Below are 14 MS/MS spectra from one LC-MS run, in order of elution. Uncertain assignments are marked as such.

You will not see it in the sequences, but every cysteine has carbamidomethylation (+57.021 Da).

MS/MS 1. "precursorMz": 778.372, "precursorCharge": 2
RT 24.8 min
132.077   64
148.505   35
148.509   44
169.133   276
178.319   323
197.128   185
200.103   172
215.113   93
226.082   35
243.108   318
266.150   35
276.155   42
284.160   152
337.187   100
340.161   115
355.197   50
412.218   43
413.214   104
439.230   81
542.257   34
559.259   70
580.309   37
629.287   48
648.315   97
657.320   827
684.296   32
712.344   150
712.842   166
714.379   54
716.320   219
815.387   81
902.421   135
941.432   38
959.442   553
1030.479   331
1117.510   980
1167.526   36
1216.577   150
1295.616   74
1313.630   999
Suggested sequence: [Carbamyl]-AQPVSAGSVSSEHEK
Match probability: 75%
Ions assigned: 1313.630: y13+, 1117.510: y11+, 657.320: y13++, 959.442: y9+, 1030.479: y10+, 243.108: b2+, 169.133: PV-CO internal, 716.320: y6+, 197.128: PV internal, 712.842: y14-NH3++, 284.160: PVS internal, 1216.577: y12+, 712.344: y14-H2O++, 902.421: y8+, 340.161: b3+, 413.214: y3+, 648.315: y13-H2O++, 215.113: a2+, 439.230: b4+, 815.387: y7+, 1295.616: y13-H2O+, 559.259: y11++, 355.197: PVSA internal, 629.287: y5+, 412.218: QPVS internal, 276.155: y2+, 941.432: y9-H2O+, 226.082: b2-NH3+, 266.150: PVS-H2O internal, 542.257: y4+

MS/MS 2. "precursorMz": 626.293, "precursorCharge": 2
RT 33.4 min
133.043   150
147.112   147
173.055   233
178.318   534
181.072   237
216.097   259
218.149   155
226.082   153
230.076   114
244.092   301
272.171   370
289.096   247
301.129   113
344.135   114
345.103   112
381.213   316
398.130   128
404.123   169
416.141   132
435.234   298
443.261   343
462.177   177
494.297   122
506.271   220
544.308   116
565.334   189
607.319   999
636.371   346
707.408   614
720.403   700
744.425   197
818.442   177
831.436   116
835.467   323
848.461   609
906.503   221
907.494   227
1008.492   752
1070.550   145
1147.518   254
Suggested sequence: NECQITSFPR
Match probability: 99%
Ions assigned: 607.319: y5+, 1008.492: y8+, 720.403: y6+, 848.461: y7+, 272.171: y2+, 244.092: b2+, 216.097: a2+, 289.096: CQ internal, 506.271: y4+, 404.123: b3+, 226.082: b2-H2O+, 133.043: imm. C(cam), 831.436: y7-NH3+

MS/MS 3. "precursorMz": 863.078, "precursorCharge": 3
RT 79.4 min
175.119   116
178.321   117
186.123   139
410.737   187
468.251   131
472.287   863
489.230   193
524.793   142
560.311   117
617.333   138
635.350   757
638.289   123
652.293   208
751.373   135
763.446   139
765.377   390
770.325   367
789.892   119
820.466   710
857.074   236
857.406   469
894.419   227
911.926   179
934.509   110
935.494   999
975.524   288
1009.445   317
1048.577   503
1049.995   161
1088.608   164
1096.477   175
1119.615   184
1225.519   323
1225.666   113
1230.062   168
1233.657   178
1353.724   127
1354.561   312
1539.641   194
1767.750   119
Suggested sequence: KGSTDYIEDSEENALN[Deamidated]GKYPLSR
Match probability: 99%
Ions assigned: 935.494: y8+, 472.287: y4+, 635.350: y5+, 820.466: y7+, 1048.577: y9+, 857.406: p-NH3+++, 765.377: b7+, 770.325: b14++, 1225.519: b11+, 1009.445: b9+, 1354.561: b12+, 857.074: p-H2O+++, 894.419: b8+, 652.293: b6+, 1539.641: b14+, 489.230: b5+, 410.737: y7++, 1119.615: y10+, 911.926: y16++, 1233.657: y11+, 1096.477: b10+, 1230.062: y22++, 1049.995: y18++, 524.793: y9++, 763.446: y6+, 186.123: b2+, 617.333: y11++, 468.251: y8++, 789.892: y14++, 1767.750: b16+, 560.311: y10++, 175.119: y1+

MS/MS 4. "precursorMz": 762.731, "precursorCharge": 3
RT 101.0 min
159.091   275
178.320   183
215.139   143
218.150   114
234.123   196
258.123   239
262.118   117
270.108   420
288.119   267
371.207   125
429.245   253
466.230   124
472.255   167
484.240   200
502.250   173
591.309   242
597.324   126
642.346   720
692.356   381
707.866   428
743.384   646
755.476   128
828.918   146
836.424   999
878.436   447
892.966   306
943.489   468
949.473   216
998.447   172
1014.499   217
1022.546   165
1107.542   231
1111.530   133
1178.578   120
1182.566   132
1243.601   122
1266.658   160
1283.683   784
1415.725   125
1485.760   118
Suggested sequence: GTEITLWAMPVQRPYNPNAK
Match probability: 90%
Ions assigned: 836.424: y14++, 1283.683: y11+, 642.346: y11++, 743.384: y13++, 943.489: y16++, 707.866: y12++, 270.108: b3-H2O+, 892.966: y15++, 159.091: imm. W, 288.119: b3+, 429.245: y4+, 258.123: WA internal, 484.240: b5-H2O+, 502.250: b5+, 472.255: TLWA internal, 1266.658: y11-NH3+, 215.139: IT internal, 597.324: b6-H2O+, 371.207: LWA internal, 1485.760: y13+, 218.150: y2+

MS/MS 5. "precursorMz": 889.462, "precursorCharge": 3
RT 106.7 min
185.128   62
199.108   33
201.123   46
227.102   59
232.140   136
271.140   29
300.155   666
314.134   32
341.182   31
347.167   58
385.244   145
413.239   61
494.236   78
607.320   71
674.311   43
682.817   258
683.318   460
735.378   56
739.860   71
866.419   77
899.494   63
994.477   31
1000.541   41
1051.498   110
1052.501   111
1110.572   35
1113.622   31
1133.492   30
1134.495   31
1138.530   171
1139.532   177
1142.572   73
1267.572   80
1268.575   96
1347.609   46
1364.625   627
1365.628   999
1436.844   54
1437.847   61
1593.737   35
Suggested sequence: unknown

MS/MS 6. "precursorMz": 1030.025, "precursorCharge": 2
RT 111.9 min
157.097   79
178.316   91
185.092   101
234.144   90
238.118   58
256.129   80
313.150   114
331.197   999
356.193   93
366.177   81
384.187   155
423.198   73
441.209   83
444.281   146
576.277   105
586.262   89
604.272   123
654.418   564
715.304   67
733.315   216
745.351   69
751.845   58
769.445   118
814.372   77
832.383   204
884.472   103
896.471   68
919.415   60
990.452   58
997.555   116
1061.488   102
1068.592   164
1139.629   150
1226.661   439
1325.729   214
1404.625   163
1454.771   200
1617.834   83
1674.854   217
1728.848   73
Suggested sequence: SPAGAGYEVSAAIDDPLLPSK as its M+1 isotope
Match probability: 99%
Ions assigned: 331.197: y3+, 654.418: y6+, 1226.661: y12+, 1674.854: y16+, 733.315: b8+, 1325.729: y13+, 832.383: b9+, 1454.771: y14+, 1068.592: y10+, 1404.625: b15+, 384.187: b5+, 1139.629: y11+, 444.281: y4+, 604.272: b7+, 769.445: y7+, 997.555: y9+, 313.150: b4+, 576.277: a7+, 884.472: y8+, 1061.488: b12+, 185.092: b2+, 356.193: a5+, 234.144: y2+, 586.262: b7-H2O+, 441.209: b6+, 1617.834: y15+, 366.177: b5-H2O+, 256.129: b3+, 157.097: a2+, 814.372: b9-H2O+, 423.198: b6-H2O+, 715.304: b8-H2O+, 919.415: b10+, 238.118: b3-H2O+, 990.452: b11+

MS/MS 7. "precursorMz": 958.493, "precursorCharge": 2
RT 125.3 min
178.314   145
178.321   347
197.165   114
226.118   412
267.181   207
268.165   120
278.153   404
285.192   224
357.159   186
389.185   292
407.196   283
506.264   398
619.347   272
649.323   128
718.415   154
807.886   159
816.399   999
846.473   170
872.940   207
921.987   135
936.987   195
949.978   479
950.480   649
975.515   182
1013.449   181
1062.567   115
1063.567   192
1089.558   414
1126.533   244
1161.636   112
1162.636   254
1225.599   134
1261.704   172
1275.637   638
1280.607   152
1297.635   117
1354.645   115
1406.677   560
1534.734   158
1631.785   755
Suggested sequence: [Carbamyl]-KLPQMWNEQVIVEMK
Match probability: 90%
Ions assigned: 816.399: y13++, 1631.785: y13+, 950.480: p-NH3++ 13C, 1275.637: y10+, 1406.677: y11+, 949.978: p-NH3++, 1089.558: y9+, 226.118: PQ internal, 278.153: y2+, 506.264: y4+, 389.185: y3-H2O+, 407.196: y3+, 619.347: y5+, 285.192: b2+, 267.181: b2-H2O+, 872.940: y14++, 357.159: PQM internal, 975.515: y8+, 846.473: y7+, 807.886: y13-NH3++, 1534.734: y12+, 718.415: y6+, 1280.607: b10-NH3+, 649.323: b10++, 268.165: b2-NH3+, 1297.635: b10+

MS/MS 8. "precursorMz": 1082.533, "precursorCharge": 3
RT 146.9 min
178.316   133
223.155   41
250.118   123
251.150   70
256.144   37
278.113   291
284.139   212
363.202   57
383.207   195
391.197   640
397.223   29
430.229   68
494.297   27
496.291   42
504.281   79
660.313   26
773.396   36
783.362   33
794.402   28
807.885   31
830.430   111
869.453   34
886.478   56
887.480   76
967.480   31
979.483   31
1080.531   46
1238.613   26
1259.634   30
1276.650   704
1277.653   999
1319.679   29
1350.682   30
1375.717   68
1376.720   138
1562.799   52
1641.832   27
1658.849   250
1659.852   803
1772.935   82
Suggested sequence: HLTTIYISHGDPDYYFGLDTLTAAFPDAK as its M+3 isotope
Match probability: 45%
Ions assigned: 251.150: b2+, 430.229: y4+, 223.155: a2+, 1319.679: y13+, 1238.613: b11+

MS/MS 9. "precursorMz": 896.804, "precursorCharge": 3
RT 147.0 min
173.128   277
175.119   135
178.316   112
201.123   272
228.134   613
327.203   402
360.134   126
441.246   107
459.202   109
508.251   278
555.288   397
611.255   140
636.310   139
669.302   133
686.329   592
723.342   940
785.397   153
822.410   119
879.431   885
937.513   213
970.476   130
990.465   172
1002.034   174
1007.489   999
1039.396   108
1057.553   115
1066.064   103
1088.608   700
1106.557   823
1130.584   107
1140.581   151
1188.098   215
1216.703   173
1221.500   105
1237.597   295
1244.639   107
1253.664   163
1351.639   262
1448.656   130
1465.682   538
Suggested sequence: SLLDEQEGADALMVKPAGAYLDIIR
Match probability: 90%
Ions assigned: 1088.608: y10+, 686.329: b6+, 173.128: a2+, 201.123: b2+, 1188.098: y22++, 937.513: y18++, 1002.034: y19++, 1216.703: y11+, 175.119: y1+, 669.302: b6-NH3+, 1057.553: y20-NH3++, 1244.639: y23++, 1130.584: y21++, 1066.064: y20++

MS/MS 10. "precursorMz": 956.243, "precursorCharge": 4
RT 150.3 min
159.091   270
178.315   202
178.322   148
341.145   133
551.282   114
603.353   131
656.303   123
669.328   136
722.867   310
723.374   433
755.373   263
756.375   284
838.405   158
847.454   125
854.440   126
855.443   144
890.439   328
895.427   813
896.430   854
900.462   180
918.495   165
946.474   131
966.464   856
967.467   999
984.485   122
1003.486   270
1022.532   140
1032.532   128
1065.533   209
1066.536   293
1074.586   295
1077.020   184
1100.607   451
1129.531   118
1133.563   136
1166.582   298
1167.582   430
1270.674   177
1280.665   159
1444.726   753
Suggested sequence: unidentified

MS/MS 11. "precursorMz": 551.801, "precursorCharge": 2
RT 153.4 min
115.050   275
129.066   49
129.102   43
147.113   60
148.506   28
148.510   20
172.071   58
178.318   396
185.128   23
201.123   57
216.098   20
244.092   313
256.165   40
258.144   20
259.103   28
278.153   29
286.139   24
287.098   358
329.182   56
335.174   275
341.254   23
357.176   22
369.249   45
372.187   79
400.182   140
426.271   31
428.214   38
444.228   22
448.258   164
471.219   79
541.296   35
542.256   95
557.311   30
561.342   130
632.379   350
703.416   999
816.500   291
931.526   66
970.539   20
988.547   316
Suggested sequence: [Carbamyl]-AGDIAALIGMK
Match probability: 90%
Ions assigned: 703.416: y7+, 287.098: b3+, 632.379: y6+, 988.547: y10+, 816.500: y8+, 115.050: b1+, 335.174: y3+, 448.258: y4+, 400.182: b4+, 561.342: y5+, 542.256: b6+, 372.187: a4+, 471.219: b5+, 931.526: y9+, 147.113: y1+, 172.071: b2+, 369.249: IAAL internal, 129.102: y1-H2O+, 256.165: IAA internal, 278.153: y2+, 259.103: a3+, 286.139: GDI internal, 185.128: IA internal, 357.176: GDIA internal, 970.539: y10-H2O+

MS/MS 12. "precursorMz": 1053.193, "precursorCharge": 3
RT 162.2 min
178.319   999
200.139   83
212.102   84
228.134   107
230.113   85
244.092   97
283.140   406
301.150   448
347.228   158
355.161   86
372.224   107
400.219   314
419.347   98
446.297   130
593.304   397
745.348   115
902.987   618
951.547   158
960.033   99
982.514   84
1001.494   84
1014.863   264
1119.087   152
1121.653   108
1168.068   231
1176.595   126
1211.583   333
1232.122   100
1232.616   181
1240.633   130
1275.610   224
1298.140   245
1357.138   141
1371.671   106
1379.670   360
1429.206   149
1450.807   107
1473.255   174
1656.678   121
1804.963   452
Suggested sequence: ATQVYDQDTW[Dioxidation]LPQETLDAVKDYVVSIK
Match probability: 85%
Ions assigned: 902.987: y16++, 1804.963: y16+, 301.150: b3+, 283.140: b3-H2O+, 1379.670: y23++, 400.219: b4+, 1298.140: y22++, 1232.616: y21-NH3++ 13C, 347.228: y3+, 951.547: y8+, 1119.087: y19++, 1429.206: y24++, 446.297: y4+, 1240.633: y21++, 1176.595: y20++, 1121.653: y10+, 228.134: QV internal, 372.224: a4+, 1450.807: y13+, 1232.122: y21-NH3++, 244.092: DQ internal, 355.161: PQE internal, 230.113: TQ internal, 212.102: TQ-H2O internal, 200.139: QV-CO internal

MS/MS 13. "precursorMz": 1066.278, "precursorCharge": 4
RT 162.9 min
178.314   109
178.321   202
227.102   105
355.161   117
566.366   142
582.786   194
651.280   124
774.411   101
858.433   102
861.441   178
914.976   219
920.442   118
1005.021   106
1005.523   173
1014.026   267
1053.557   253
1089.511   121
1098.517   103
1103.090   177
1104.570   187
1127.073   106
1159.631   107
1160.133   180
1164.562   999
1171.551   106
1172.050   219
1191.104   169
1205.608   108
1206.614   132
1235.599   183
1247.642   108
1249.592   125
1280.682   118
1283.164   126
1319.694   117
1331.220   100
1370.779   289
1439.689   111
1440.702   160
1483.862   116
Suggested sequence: VTLDEIHLLQ[Deamidated]QEHSALPTPEQLAEEGFAPFAQDASSVSR
Match probability: 40%
Also possible: VTLDEIHLLQQ[Deamidated]EHSALPTPEQLAEEGFAPFAQDASSVSR - 40%
Positional isomers that this scan does not fully resolve.
Ions assigned under the best match: 1164.562: y11+, 1014.026: b18++, 914.976: b16++, 582.786: y11++, 1235.599: y12+, 1005.523: b18-H2O++ 13C, 1191.104: b21++, 1440.702: y14+ 13C, 1283.164: b23++, 920.442: y9+, 355.161: PEQ internal, 1439.689: y14+, 1247.642: b22++, 1005.021: b18-H2O++, 1127.073: b20++, 227.102: PE internal, 858.433: b15++

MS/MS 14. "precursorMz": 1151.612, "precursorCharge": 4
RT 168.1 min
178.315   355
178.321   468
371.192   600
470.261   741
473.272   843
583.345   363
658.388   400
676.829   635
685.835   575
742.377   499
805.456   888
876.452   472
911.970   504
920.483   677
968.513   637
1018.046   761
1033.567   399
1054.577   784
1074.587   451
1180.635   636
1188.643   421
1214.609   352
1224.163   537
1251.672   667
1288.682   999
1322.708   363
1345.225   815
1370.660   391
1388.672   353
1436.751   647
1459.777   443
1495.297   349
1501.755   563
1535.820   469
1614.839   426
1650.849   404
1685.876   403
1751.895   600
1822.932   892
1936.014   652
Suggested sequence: GIEAVIDKDLCSSLLATQLEADLLVIATDVNAAFIDFGKPTQK
Match probability: 90%
Ions assigned: 1288.682: y24++, 1822.932: y17+, 805.456: y7+, 473.272: y4+, 1345.225: y25++, 1054.577: b10+, 1018.046: y19++, 470.261: b5+, 920.483: y8+, 1251.672: y11+, 1936.014: y18+, 1436.751: y13+, 968.513: y18++, 1180.635: y10+, 371.192: b4+, 1751.895: y16+, 685.835: b13-H2O++, 1501.755: b14+, 1224.163: y23++, 911.970: y17++, 742.377: b14-H2O++, 876.452: y16++, 1535.820: y14+, 1074.587: y20++, 1459.777: y27++, 1614.839: b15+, 1188.643: y22++, 1650.849: y15+, 1685.876: b16+, 658.388: y6+, 1033.567: y9+, 1370.660: b13-H2O+, 583.345: b6+, 1322.708: y12+, 1388.672: b13+, 1214.609: b11+, 1495.297: y28++

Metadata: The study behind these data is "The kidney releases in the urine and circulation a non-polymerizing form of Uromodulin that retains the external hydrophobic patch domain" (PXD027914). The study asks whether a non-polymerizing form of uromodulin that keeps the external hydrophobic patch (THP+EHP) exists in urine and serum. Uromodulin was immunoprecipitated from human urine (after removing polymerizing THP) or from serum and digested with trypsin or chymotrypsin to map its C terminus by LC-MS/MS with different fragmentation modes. Sample conditions: organism: Homo sapiens; method: Orbitrap Fusion Lumos, trypsin digest, EThcD. For digestion, trypsin was used. Frag. method: HCD.